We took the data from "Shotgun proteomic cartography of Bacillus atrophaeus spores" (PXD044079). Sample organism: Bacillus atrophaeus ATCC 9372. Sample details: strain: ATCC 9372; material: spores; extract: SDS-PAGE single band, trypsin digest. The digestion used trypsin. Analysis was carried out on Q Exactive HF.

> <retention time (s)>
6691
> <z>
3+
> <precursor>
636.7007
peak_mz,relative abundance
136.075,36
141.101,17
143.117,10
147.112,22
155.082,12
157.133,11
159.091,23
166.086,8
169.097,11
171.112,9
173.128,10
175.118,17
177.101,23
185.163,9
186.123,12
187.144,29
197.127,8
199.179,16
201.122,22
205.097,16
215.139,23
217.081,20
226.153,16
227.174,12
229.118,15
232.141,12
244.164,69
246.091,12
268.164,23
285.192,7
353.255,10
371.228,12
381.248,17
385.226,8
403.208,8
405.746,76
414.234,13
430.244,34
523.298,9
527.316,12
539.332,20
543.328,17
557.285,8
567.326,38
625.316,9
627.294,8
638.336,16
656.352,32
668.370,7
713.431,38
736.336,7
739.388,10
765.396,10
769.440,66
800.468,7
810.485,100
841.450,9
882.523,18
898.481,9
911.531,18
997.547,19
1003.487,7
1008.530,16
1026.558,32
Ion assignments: y1+ 147.112, y2+ 244.164, y3+ 430.244, y4+ 543.328, y6+ 713.431, y7+ 810.485, y7++ 405.746, y8+ 911.531, y9+ 1026.558, b3+ 285.192, b4+ 414.234, b5+ 527.316, b6+ 656.352, b7+ 769.440, b7++ 385.226, b8+ 882.523, b9+ 997.547, y2-H2O+ 226.153, b3-NH3+ 268.164, int(GI-CO) 143.117, int(PG) 155.082, int(GI) 171.112, int(GK) 186.123, int(LL-CO) 199.179, int(LD-CO) 201.122, int(DT) 217.081, int(LL) 227.174, int(LD) 229.118, int(KEL) 371.228, int(PGIL) 381.248, int(PGILW) 567.326, immonium W 159.091
Candidate: VGKELELLDTPGILWPK, very high
Mods: none | Precursor error: +1.8 ppm | Source protein: Ribosome biogenesis GTPase A (rbgA, A0ABM5LW78) | Order taken from the database: V1-K3, G12-I13